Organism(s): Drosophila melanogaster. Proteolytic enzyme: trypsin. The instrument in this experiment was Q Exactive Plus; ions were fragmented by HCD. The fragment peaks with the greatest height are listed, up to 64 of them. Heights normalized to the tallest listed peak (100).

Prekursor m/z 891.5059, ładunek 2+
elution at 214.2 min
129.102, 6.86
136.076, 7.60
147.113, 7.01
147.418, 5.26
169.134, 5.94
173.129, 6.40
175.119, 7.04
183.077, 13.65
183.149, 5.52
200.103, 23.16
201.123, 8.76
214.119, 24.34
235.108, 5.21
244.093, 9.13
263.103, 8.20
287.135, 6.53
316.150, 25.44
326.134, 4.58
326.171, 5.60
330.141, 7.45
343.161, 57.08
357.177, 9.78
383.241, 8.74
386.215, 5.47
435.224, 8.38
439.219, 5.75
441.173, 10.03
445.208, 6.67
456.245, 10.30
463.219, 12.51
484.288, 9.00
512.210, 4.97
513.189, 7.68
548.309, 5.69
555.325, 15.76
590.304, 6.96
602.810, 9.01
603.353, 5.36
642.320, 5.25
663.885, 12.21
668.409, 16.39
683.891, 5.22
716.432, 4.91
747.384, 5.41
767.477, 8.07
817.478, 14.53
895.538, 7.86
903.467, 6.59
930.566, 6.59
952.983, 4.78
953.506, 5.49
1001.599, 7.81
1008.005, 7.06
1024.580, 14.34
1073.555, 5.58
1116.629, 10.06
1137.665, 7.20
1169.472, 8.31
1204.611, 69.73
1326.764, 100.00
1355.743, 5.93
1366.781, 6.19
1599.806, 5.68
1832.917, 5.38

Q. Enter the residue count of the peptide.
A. 16 residues.

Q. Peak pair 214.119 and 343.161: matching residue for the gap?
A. A residue mass of 129.043, that of glutamate (E), matches the observed gap of 129.042.

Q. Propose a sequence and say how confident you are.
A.
1. VNELPLDALTLSEVLR (prob. 0.99)

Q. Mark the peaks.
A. {"y1": 175.12, "b2": 214.12, "b3-NH3": 326.13, "internal PLD": 326.17, "b3": 343.16, "internal NEL": 357.18, "b4-NH3": 439.22, "b4": 456.25, "y12²⁺": 663.89, "y6": 716.43, "y7": 817.48, "y8": 930.57, "y9": 1001.60, "y10": 1116.63, "y12": 1326.76}
Likely also present: SLDFLPGFALEGFPNR/2 at m/z 890.46, with b2 201.12, b3 316.15, y3 386.22, b4 463.22, y5 590.30, y8 903.47, y11 1204.61